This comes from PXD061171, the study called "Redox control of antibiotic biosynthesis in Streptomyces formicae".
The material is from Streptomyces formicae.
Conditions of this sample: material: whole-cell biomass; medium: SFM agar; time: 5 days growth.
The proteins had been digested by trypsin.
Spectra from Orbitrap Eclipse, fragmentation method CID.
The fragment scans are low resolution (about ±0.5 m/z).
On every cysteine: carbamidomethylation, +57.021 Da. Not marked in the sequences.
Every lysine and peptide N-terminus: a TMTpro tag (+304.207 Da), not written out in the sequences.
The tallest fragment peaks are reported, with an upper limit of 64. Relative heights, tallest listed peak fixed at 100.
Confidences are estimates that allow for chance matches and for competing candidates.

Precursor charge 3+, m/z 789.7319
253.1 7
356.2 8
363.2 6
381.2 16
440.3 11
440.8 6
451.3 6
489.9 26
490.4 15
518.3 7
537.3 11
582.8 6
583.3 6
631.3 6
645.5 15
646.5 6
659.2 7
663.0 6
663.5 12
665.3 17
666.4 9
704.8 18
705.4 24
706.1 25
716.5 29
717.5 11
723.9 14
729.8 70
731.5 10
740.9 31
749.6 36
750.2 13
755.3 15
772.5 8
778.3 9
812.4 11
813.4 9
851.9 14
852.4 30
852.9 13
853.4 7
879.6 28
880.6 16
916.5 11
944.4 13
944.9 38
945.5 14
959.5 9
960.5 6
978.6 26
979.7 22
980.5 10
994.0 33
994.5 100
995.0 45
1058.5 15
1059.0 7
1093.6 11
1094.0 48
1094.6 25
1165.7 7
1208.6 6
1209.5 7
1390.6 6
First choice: QLVAYVGEDEFFQGVQAY [0.90]
Formula: C104[13C]7H160N22[15N]2O33
Theoretical neutral mass: 2366.1755 Da
Error: -0.7 ppm
Intensity explained: 42%
Protein's organism: Streptomyces formicae
Neutral mass: 2366.174 Da
Specificity: one end was not made by the enzyme
Ions assigned:
| m/z | ion |
|---|---|
| 253.1 | y2 |
| 381.2 | y3 |
| 537.3 | y5 |
| 665.3 | y6 |
| 812.4 | y7 |
| 959.5 | y8 |
| 645.5 | b3 |
| 716.5 | b4 |
| 879.6 | b5 |
| 440.3 | b5^2+ |
| 978.6 | b6 |
| 489.9 | b6^2+ |
| 582.8 | b8^2+ |
| 704.8 | b10^2+ |
| 778.3 | b11^2+ |
| 852.4 | b12^2+ |
| 944.9 | b14^2+ |
| 994.0 | b15^2+ |
| 1058.5 | b16^2+ |
| 1094.0 | b17^2+ |
| 363.2 | y3-H2O |
| 631.3 | b9-H2O^2+ |
| 646.5 | b3 isotope |
| 666.4 | y6 isotope |
| 717.5 | b4 isotope |
| 880.6 | b5 isotope |
| 960.5 | y8 isotope |